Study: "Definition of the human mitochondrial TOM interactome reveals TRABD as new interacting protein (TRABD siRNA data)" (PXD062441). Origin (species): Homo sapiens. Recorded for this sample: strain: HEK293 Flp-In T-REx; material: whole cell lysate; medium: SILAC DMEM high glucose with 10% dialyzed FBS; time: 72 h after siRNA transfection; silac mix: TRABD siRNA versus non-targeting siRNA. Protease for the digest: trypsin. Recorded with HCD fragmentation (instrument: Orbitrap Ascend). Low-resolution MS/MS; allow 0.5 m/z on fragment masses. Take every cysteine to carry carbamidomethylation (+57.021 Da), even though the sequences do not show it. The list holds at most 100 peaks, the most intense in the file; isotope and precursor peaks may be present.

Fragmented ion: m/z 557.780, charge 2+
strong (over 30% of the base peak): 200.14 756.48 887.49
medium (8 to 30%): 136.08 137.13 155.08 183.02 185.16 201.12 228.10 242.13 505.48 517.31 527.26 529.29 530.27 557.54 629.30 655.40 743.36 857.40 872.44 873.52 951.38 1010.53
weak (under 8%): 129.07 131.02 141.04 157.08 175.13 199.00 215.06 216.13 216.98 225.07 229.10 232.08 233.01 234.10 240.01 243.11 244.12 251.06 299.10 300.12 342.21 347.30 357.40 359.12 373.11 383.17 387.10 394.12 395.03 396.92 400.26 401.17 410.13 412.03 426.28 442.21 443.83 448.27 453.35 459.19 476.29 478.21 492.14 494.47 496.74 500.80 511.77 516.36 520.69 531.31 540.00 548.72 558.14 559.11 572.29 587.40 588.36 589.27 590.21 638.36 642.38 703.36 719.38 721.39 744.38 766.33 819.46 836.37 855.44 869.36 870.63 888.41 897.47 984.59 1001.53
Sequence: NIMTQNVER[+10.0083] [99%]
Modifications: a heavy SILAC label on R9; Molecular formula: C38[13C]6H77N11[15N]4O16S; Theoretical neutral mass: 1113.5476 Da; Backbone bonds with an ion: 5 of 8; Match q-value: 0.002; Protein match: Vesicle-associated membrane protein 8 (VAMP8, Q9BV40); Species: Homo sapiens; Neutral mass: 1113.545 Da; Order not shown by the fragments: N1-I2, N6-E8
Peak annotations:
185.16 y1+
527.26 y4+
655.40 y5+
756.48 y6+
887.49 y7+
228.10 b2+
588.36 b5+
638.36 y5-NH3+
342.21 b3-NH3+
442.21 b4-H2O+
200.14 a2+
888.41 y7+ isotope